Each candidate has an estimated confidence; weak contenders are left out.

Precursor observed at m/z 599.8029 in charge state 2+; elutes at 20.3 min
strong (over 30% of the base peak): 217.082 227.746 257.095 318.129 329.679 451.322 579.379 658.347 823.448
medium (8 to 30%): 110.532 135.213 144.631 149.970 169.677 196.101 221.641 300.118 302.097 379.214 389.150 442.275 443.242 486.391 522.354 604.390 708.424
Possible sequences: {"(ac)-MTTDEGAK(tmtpro)": "99%"}
Modified residues: acetylation on the N-terminus and a TMTpro tag on K8 | Formula: C43[13C]7H84N10[15N]2O19S | Calculated monoisotopic mass: 1197.5872 Da | Mass error: +3.4 ppm | Matched intensity: 48% | Bond coverage: 5 of 7 | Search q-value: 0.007 | Observed mass: 1197.591 Da | Residues whose order the peaks leave open: M1-T3
Peak identities:
* 451.322 = y1
* 522.354 = y2
* 579.379 = y3
* 708.424 = y4
* 823.448 = y5
* 257.095 = b2-H2O
* 300.118 = int. TTD-H2O
* 302.097 = int. DEG
* 318.129 = int. TTD

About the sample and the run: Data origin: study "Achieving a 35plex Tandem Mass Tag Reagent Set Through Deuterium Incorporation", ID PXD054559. The analysed material came from Homo sapiens. Sample conditions: material: cells. The proteins had been digested by trypsin. Fragmentation = HCD.